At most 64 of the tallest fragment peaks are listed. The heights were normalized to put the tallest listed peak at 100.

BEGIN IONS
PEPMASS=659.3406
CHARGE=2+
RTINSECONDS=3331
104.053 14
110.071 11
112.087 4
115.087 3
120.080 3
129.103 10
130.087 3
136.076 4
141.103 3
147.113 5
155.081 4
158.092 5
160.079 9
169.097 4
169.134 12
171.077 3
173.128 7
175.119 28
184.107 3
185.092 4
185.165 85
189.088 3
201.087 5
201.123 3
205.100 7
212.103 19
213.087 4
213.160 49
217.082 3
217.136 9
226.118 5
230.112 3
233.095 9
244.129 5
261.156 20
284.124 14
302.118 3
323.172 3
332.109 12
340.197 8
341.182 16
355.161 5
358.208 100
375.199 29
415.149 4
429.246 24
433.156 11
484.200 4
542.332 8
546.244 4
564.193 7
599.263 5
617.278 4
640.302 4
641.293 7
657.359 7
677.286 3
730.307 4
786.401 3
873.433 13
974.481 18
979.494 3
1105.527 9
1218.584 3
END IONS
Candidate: VLMTSEDLAPNK - very high, 99%
Mods: none | Chemical formula: C56H96N14O20S | Calculated mass: 1316.6646 Da | Precursor error: +1.6 ppm | Share of listed intensity explained: 68% | Backbone bonds with an ion: 10 of 11 | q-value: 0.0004 | Species: Haloferax volcanii
Interpreted peaks: 147.11 y1, 261.16 y2, 358.21 y3, 429.25 y4, 542.33 y5, 657.36 y6, 786.40 y7, 873.43 y8, 974.48 y9, 1105.53 y10, 213.16 b2, 129.10 y1-H2O, 130.09 y1-NH3, 244.13 y2-NH3, 340.20 y3-H2O, 341.18 y3-NH3, 185.17 a2, 141.10 internal AP-CO, 169.10 internal AP, 171.08 internal TS-H2O, 184.11 internal PN-CO, 189.09 internal TS, 205.10 internal MT-CO, 212.10 internal PN, 217.08 internal SE, 233.10 internal MT, 332.11 internal SED, 433.16 internal TSED, 104.05 immonium M

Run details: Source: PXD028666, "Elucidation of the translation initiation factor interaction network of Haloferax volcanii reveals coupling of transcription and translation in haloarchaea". Sample from Haloferax volcanii. Recorded for this sample: material: cytoplasmic extract, nickel affinity eluate; extract: His6-tag co-affinity isolation, tryptic digest. Digestion protease: trypsin. The instrument was LTQ Orbitrap Velos, and the fragmentation method was HCD.